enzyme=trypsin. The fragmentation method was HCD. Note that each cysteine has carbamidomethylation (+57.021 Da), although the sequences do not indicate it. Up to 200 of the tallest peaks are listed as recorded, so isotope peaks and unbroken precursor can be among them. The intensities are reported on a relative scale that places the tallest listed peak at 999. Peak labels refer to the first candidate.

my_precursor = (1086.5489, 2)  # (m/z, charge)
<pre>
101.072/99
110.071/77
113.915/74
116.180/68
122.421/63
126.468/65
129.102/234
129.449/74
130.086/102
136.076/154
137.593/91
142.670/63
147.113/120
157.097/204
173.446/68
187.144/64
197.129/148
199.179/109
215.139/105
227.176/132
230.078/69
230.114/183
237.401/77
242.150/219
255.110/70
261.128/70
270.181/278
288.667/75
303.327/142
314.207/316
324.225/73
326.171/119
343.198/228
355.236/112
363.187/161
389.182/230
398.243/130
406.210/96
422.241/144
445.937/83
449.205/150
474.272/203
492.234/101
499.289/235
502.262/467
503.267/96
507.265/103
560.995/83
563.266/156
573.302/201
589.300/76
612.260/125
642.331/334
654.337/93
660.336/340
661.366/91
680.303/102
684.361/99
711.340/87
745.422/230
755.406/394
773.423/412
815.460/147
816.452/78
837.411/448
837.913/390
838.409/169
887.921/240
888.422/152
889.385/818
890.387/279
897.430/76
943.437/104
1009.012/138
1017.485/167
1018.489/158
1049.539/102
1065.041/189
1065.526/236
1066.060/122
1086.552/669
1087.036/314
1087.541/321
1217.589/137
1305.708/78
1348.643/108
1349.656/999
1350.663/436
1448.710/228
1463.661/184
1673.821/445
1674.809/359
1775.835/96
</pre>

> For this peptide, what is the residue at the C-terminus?
That is lysine (K).

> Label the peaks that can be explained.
[(147.113, "y1 +K"), (363.187, "y3 +SE"), (492.234, "y4 +E"), (563.266, "y5 +A"), (889.385, "y8 +PND"), (1017.485, "y9 +K"), (1217.589, "y11 +SL"), (1348.643, "y12 +M"), (1463.661, "y13 +D"), (1673.821, "y15 +PI"), (837.411, "y15 2+"), (887.921, "y16 2+ +T"), (157.097, "b1 +(+43.01)-L"), (270.181, "b2 +L"), (398.243, "b3 +Q"), (499.289, "b4 +T"), (130.086, "y1-NH3"), (943.437, "y17-NH3 2+"), (129.102, "a1"), (1086.552, "p 2+"), (326.171, "int. PID"), (343.198, "int. LQT"), (101.072, "imm(Q)"), (837.913, "y15 2+ isotope"), (838.409, "y15 2+ 2nd isotope"), (888.422, "y16 2+ isotope"), (890.387, "y8 isotope"), (1018.489, "y9 isotope")]

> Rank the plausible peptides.
#1 (+43.01)-LLQTPIDMSLKPNDAESEK - 0.90

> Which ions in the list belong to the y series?
y1, y3, y4, y5, y8, y9, y11, y12, y13, y15 and y16.